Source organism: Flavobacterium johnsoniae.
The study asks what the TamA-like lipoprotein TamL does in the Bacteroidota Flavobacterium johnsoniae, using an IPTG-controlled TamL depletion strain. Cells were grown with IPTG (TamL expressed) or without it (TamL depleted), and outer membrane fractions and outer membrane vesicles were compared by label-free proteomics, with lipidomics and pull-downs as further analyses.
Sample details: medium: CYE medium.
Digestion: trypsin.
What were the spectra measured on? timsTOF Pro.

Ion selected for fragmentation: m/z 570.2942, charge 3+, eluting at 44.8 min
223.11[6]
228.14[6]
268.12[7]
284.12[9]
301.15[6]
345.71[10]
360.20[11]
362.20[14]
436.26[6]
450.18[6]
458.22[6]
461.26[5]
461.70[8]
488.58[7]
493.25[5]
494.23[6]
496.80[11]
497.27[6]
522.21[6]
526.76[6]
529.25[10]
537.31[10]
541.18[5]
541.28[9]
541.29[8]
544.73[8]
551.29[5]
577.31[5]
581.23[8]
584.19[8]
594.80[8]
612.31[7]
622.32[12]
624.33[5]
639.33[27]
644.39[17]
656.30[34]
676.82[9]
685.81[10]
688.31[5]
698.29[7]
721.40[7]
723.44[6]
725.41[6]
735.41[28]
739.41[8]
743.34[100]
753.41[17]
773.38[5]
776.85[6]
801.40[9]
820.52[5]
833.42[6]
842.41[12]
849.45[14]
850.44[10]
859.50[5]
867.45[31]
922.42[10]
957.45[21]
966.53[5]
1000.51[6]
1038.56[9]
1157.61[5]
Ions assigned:
  362.20 y3 +NTK
  493.25 y4 +M
  656.30 y5 +Y
  743.34 y6 +S
  842.41 y7 +V
  612.31 y11^2+
  676.82 y12^2+ +E
  753.41 b7
  867.45 b8 +N
  966.53 b9 +V
  526.76 y9-NH3^2+
  622.32 b6-H2O
  735.41 b7-H2O
  849.45 b8-H2O
  850.44 b8-NH3
  228.14 internal-IN
  301.15 internal-NVS
Ranked matches: {"EVKEPGINVSYMNTK": "99%"}
Modified residues: none | Elemental formula: C74H121N19O25S | Error: +6.2 ppm | Share of listed intensity explained: 45% | Backbone bonds with an ion: 8 of 14 | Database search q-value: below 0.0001 | From protein: Endothelin-converting enzyme/putative endopeptidase (SAMN05444388_108136, A0A1M5RHI3) | Position in protein: 39-53 | Neutral mass: 1707.861 Da